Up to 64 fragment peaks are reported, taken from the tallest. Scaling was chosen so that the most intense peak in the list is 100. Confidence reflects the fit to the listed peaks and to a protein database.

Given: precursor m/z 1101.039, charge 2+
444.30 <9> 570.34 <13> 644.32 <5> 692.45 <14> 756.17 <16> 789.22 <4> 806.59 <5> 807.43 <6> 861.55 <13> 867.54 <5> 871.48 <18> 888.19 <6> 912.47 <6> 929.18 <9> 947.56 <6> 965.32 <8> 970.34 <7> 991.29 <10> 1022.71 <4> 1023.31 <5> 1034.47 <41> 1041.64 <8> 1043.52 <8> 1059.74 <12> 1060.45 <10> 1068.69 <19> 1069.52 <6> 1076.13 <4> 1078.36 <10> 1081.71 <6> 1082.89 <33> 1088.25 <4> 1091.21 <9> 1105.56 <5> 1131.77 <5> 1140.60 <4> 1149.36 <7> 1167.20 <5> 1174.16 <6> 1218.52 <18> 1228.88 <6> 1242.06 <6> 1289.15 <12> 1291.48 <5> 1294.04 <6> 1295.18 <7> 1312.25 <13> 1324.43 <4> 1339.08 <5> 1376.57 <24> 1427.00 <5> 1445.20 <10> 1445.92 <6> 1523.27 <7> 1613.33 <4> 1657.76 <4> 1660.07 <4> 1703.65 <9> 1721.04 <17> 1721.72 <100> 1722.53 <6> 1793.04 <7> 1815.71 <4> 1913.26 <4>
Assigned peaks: 570.34 = y4, 756.17 = y6, 807.43 = b8-H2O, 861.55 = y15++, 871.48 = y7, 912.47 = b9, 947.56 = y17++, 965.32 = b10-H2O, 991.29 = y18++, 1034.47 = y8, 1078.36 = b11-H2O, 1105.56 = y9, 1149.36 = b12-H2O, 1218.52 = y10, 1376.57 = y12, 1703.65 = y15-H2O, 1721.72 = y15, 1722.53 = y15 isotope
Ranked matches:
* YGSTAPTFSALAYDSVYM(+15.99)IK: near certain
Calculated monoisotopic mass: 2200.0398 Da
Intensity explained: 48%
Bonds covered: 11 of 19
Taxon: Lactiplantibacillus plantarum
Neutral mass: 2200.063 Da

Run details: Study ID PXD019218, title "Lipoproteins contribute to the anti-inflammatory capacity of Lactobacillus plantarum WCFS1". The sample originates from Lactiplantibacillus plantarum WCFS1. Sample details: strain: WCFS1; material: culture supernatant proteins; medium: chemically defined medium; extract: TCA precipitation, SDS-PAGE gel slices; genotype: lgt deletion mutant; fraction: gel slice 5. The protease used was trypsin. MS/MS on LTQ Orbitrap, fragmentation by CID. Fragment m/z values are accurate only to about 0.5.